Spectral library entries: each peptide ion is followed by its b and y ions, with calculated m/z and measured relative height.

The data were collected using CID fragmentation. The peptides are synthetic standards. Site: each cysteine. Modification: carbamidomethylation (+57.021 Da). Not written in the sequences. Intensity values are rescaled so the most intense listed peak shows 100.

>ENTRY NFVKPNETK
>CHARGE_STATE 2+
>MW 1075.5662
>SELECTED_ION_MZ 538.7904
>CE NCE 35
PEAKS
588.299, 100 "y5";
815.462, 94 "y7";
716.394, 86 "y6";
962.531, 61 "y8";
829.420, 53 "b7";
361.187, 49 "b3";
248.160, 38 "y2";
481.769, 30 "y8 2+";
262.119, 29 "b2";
408.235, 12 "y7 2+";
245.145, 11 "b4 2+";
930.468, 11 "b8";
491.246, 3 "y4";
350.692, 3 "b6 2+";
415.214, 3 "b7 2+";
700.378, 3 "b6";
465.738, 3 "b8 2+";
489.282, 2 "b4";
586.335, 1 "b5";
377.203, 1 "y3";
246.127, 1 "y4 2+"

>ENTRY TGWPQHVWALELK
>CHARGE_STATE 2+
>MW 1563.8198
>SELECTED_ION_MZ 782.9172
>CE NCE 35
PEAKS
610.843, 100 "y10 2+";
1220.679, 42 "y10";
759.440, 22 "y6";
703.883, 21 "y11 2+";
995.567, 21 "y8";
1305.637, 14 "b11";
858.508, 11 "y7";
806.394, 10 "b7";
1176.595, 9 "b10";
573.361, 6 "y5";
992.474, 5 "b8";
707.326, 5 "b6";
345.156, 5 "b3";
1418.722, 5 "b12";
260.197, 5 "y2";
1063.511, 5 "b9";
498.287, 4 "y8 2+";
1123.626, 4 "y9";
653.322, 4 "b11 2+";
732.393, 4 "y12 2+";
502.324, 4 "y4";
709.864, 3 "b12 2+";
389.239, 3 "y3";
570.267, 2 "b5";
442.208, 2 "b4";
562.317, 1 "y9 2+";
588.801, 1 "b10 2+";
354.167, 1 "b6 2+";
380.224, 1 "y6 2+";
532.259, 1 "b9 2+";
496.741, 1 "b8 2+";
1406.758, 1 "y11"

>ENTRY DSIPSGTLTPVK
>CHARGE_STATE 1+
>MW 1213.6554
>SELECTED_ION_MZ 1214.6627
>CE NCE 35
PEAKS
899.520, 100 "y9";
1099.636, 94 "y11";
557.257, 20 "b6";
557.366, 20 "y5";
1012.604, 10 "y10";
872.436, 10 "b9";
444.282, 9 "y4";
715.435, 7 "y7";
658.304, 6 "b7";
658.413, 6 "y6";
1068.557, 5 "b11";
771.388, 4 "b8";
343.234, 3 "y3";
802.467, 2 "y8";
969.489, 1 "b10";
413.203, 1 "b4";
500.235, 1 "b5"

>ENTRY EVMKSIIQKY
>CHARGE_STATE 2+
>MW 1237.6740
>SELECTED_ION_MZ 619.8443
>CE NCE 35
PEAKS
505.789, 100 "y8 2+";
310.176, 72 "y2";
529.307, 56 "b9 2+";
438.235, 44 "y3";
551.319, 41 "y4";
555.323, 41 "y9 2+";
440.269, 37 "y7 2+";
182.081, 24 "y1";
575.286, 21 "b5";
229.118, 18 "b2";
488.254, 17 "b4";
401.231, 9 "b7 2+";
360.159, 8 "b3";
465.260, 4 "b8 2+";
376.221, 2 "y6 2+";
288.147, 1 "b5 2+"

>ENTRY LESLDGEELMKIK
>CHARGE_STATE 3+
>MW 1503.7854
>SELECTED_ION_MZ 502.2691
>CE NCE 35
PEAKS
631.837, 100 "y11 2+";
474.265, 41 "y8 2+";
744.341, 36 "b7";
260.170, 28 "y4 2+";
260.197, 28 "y2";
696.358, 20 "y12 2+";
243.134, 15 "b2";
445.754, 11 "y7 2+";
531.779, 7 "y9 2+";
615.298, 7 "b6";
623.305, 6 "b11 2+";
388.292, 4 "y3";
588.321, 3 "y10 2+";
558.277, 3 "b5";
443.250, 3 "b4";
330.166, 2 "b3";
519.332, 2 "y4";
381.233, 2 "y6 2+";
147.113, 1 "y1";
761.459, 1 "y6";
890.502, 1 "y7";
1245.603, 1 "b11";
947.523, 1 "y8";
1117.508, 1 "b10";
1062.550, 1 "y9"